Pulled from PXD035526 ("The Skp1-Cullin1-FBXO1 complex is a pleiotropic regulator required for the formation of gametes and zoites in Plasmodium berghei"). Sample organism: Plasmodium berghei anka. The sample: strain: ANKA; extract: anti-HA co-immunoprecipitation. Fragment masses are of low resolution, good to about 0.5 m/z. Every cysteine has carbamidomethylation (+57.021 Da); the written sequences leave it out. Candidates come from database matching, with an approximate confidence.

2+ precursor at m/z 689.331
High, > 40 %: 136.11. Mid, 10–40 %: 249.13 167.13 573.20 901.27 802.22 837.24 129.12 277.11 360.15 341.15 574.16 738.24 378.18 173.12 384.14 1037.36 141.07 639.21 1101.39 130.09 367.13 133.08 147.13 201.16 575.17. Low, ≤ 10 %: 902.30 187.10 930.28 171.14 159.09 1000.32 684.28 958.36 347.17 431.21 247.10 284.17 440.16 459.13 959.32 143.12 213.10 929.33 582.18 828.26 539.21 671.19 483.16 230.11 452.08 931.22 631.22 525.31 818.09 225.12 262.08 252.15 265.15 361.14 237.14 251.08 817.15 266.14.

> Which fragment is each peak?
Y immonium 136.11, a2 249.13, y7 901.27, y6 802.22, y1-H2O 129.12, b2 277.11, b3-H2O or y3-H2O 360.15, y3 or b3 378.18, y5 639.21, y9 1101.39, y1 147.13, y2-NH3 201.16, y7 isotope 902.30, y8 or b8 1000.32, b4-H2O 459.13, y4 525.31

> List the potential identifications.
LYTVVYNM[Oxidation]CAK [99%]

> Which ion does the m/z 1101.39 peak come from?
The peak at m/z 1101.39 is assigned to y9, which represents the last 9 residues (TVVYNMCAK), charge 1+.